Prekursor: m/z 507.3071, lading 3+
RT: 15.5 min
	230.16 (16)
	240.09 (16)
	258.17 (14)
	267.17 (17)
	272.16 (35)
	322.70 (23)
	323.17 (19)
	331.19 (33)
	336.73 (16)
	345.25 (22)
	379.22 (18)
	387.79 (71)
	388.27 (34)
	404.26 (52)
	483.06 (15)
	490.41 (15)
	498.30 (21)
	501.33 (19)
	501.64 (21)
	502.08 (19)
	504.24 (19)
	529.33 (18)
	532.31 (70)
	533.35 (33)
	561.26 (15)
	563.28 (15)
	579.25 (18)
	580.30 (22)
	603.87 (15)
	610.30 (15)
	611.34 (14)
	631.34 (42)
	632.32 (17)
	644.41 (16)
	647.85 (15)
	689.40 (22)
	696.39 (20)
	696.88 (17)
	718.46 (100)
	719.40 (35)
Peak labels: 404.26 [y3 +TQR], 532.31 [y4 +K], 631.34 [y5 +V], 718.46 [y6 +S], 696.39 [y11^2+], 689.40 [b5], 345.25 [b5^2+], 501.64 [precursor-18^3+], 533.35 [y4 iso1], 632.32 [y5 iso1], 719.40 [y6 iso1]
ID: KLRQYISVKTQR (very high, 99%)
Mods: none; Precursor error: +0.0 ppm; Cleavages seen: 6 of 11; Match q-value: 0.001; Protein match: Ribosomal RNA processing protein 1 homolog B (RRP1B, Q14684); Taxon: Homo sapiens; Neutral mass: 1518.899 Da

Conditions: Sample from Homo sapiens. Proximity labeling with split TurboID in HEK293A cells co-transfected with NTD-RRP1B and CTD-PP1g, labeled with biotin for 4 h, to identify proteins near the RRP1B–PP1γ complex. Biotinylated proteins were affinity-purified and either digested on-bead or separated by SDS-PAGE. Streptavidin-agarose affinity purification of biotinylated proteins from one 15 cm dish; on-bead tryptic digestion; LC-MS/MS on LTQ Orbitrap with 45 or 60 min gradients; MaxQuant analysis. Conditions of this sample: strain: HEK293A; material: cells; genotype: co-transfected NTD-RRP1B and CTD-PP1g split TurboID; treatment: biotin labeling; time: 4 h biotin labeling; extract: streptavidin affinity purification, on-bead digestion. Digest: trypsin. Acquired on LTQ Orbitrap with HCD. Fragment masses are of low resolution, good to about 0.5 m/z.